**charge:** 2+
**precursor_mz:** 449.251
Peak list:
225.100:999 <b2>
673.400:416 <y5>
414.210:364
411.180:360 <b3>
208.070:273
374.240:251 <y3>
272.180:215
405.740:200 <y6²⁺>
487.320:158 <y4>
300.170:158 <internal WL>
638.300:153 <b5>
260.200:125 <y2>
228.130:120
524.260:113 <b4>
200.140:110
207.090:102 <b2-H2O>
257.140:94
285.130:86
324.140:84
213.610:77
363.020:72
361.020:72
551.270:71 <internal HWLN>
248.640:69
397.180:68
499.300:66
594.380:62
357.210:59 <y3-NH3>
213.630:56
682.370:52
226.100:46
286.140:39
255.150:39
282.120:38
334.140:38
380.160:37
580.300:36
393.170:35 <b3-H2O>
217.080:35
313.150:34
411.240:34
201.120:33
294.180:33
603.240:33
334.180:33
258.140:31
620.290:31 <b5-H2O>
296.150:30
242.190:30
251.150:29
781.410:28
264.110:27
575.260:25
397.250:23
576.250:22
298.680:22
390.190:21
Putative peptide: SHWLNLK
Certainty: 0.50
Competing matches: SHWINIK (0.50)

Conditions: Taxonomy: Rattus norvegicus. Cleaved with trypsin. The data come from Q Exactive HF-X.